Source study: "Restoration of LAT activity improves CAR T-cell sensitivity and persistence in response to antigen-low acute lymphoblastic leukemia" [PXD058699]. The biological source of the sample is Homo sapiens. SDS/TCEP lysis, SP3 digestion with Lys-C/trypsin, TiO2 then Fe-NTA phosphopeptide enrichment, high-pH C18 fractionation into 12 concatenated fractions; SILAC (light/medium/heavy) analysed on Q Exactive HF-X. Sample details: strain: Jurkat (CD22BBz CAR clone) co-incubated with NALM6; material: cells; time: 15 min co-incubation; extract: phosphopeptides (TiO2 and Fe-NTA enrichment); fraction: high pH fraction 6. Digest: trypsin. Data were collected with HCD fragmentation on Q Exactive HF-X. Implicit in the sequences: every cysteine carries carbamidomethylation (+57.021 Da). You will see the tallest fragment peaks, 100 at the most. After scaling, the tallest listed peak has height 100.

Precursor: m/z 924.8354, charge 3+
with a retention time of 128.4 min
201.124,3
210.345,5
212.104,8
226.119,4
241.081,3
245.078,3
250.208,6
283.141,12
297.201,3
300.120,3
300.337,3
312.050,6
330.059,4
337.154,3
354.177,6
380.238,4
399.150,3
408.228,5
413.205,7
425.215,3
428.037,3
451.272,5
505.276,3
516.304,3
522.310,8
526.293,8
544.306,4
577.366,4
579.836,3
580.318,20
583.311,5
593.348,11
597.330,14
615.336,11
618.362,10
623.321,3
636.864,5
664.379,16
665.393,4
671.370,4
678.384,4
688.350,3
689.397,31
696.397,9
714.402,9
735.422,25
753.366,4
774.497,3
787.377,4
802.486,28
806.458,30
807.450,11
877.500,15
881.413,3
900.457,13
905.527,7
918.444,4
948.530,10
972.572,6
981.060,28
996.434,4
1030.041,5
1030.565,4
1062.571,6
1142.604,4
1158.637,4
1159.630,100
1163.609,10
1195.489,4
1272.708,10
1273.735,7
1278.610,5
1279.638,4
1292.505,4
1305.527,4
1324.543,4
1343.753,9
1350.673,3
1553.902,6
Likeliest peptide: ETSLLAVPGALS[+79.9663]PLAIPNAAAAAAAAAAGR[+6.0201] [almost certain, 99%]
PTMs: phosphorylation on S12 and a heavy SILAC label on R30
Molecular formula: C112[13C]6H201N34O40P
Calculated mass: 2771.4678 Da
Matched intensity: 62%
Cleavages seen: 17 of 29
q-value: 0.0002
Protein match: Polypyrimidine tract-binding protein 2 (PTBP2, Q9UKA9)
Position in protein: 297-326
Fragment matches: 1159.630 = y_14, 806.458 = y_10, 981.060 = y_23-H3PO4++, 735.422 = y_9, 580.318 = y_14++, 664.379 = y_8, 877.500 = y_11, 597.330 = b_6-H2O, 283.141 = PNA internal, 615.336 = b_6, 593.348 = y_7, 1272.708 = y_15, 948.530 = y_12, 696.397 = b_7-H2O, 1343.753 = y_16, 714.402 = b_7, 522.310 = y_6, 526.293 = b_5-H2O, 212.104 = PN internal, 413.205 = b_4-H2O, 354.177 = PNAA internal, 1062.571 = y_13, 1553.902 = y_18, 451.272 = y_5, 636.864 = y_15++, 1030.041 = y_23++, 544.306 = b_5, 1142.604 = y_14-NH3, 380.238 = y_4, 226.119 = PGA internal, 300.120 = b_3-H2O, 516.304 = a_5, 425.215 = PNAAA internal, 505.276 = y_6-NH3, 201.124 = SL internal